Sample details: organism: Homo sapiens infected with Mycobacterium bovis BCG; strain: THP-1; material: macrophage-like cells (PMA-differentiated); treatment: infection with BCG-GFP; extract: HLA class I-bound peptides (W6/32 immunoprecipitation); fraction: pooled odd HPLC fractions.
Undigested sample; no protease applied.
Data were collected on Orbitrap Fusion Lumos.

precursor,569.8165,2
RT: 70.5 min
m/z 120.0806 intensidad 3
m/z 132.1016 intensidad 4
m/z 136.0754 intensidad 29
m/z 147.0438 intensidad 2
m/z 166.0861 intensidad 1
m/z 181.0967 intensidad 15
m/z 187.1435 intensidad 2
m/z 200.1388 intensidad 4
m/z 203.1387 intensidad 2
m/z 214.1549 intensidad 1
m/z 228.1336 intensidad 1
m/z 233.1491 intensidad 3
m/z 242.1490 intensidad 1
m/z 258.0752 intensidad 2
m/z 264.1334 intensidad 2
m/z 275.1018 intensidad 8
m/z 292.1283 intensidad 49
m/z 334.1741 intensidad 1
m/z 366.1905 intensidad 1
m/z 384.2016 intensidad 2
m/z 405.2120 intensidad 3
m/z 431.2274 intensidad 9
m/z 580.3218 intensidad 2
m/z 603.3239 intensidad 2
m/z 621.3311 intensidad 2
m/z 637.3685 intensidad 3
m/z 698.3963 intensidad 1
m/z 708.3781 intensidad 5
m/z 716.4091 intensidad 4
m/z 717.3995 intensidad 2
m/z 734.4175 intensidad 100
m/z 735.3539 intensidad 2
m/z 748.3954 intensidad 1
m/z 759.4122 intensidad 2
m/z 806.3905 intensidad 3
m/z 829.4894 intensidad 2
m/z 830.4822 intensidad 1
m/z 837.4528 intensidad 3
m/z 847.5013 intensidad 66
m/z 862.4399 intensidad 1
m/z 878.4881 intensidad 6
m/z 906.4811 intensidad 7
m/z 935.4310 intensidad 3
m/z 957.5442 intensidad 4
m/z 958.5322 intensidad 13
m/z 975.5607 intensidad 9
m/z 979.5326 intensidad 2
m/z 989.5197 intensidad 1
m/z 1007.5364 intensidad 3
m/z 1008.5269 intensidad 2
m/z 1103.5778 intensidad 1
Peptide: YQIPRTFTL
Confidence: very strong
Close rivals: nothing close
Modifications: none
Elemental formula: C54H83N13O14
Calculated mass: 1137.6182 Da
Error: +0.2 ppm
Share of listed intensity explained: 82%
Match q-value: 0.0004
From protein: GRB2-associated-binding protein 2 (GAB2, Q9UQC2)
Measured neutral mass: 1137.618 Da
Order not fixed by the main ion series: R5-T6
Identified fragments:
m/z 120.0806 intensidad 3 (immonium F)
m/z 132.1016 intensidad 4 (y1+)
m/z 136.0754 intensidad 29 (immonium Y)
m/z 147.0438 intensidad 2 (none)
m/z 166.0861 intensidad 1 (none)
m/z 181.0967 intensidad 15 (none)
m/z 187.1435 intensidad 2 (none)
m/z 200.1388 intensidad 4 (none)
m/z 203.1387 intensidad 2 (none)
m/z 214.1549 intensidad 1 (int. QI-CO)
m/z 228.1336 intensidad 1 (none)
m/z 233.1491 intensidad 3 (y2+)
m/z 242.1490 intensidad 1 (int. QI)
m/z 258.0752 intensidad 2 (none)
m/z 264.1334 intensidad 2 (a2+)
m/z 275.1018 intensidad 8 (b2-NH3+)
m/z 292.1283 intensidad 49 (b2+)
m/z 334.1741 intensidad 1 (none)
m/z 366.1905 intensidad 1 (none)
m/z 384.2016 intensidad 2 (none)
m/z 405.2120 intensidad 3 (b3+)
m/z 431.2274 intensidad 9 (none)
m/z 580.3218 intensidad 2 (none)
m/z 603.3239 intensidad 2 (int. PRTFT)
m/z 621.3311 intensidad 2 (none)
m/z 637.3685 intensidad 3 (y5+)
m/z 698.3963 intensidad 1 (none)
m/z 708.3781 intensidad 5 (none)
m/z 716.4091 intensidad 4 (y6-H2O+)
m/z 717.3995 intensidad 2 (none)
m/z 734.4175 intensidad 100 (y6+)
m/z 735.3539 intensidad 2 (none)
m/z 748.3954 intensidad 1 (none)
m/z 759.4122 intensidad 2 (b6+)
m/z 806.3905 intensidad 3 (none)
m/z 829.4894 intensidad 2 (y7-H2O+)
m/z 830.4822 intensidad 1 (y7-NH3+)
m/z 837.4528 intensidad 3 (none)
m/z 847.5013 intensidad 66 (y7+)
m/z 862.4399 intensidad 1 (none)
m/z 878.4881 intensidad 6 (a7+)
m/z 906.4811 intensidad 7 (b7+)
m/z 935.4310 intensidad 3 (none)
m/z 957.5442 intensidad 4 (y8-H2O+)
m/z 958.5322 intensidad 13 (y8-NH3+)
m/z 975.5607 intensidad 9 (y8+)
m/z 979.5326 intensidad 2 (a8+)
m/z 989.5197 intensidad 1 (b8-H2O+)
m/z 1007.5364 intensidad 3 (b8+)
m/z 1008.5269 intensidad 2 (none)
m/z 1103.5778 intensidad 1 (none)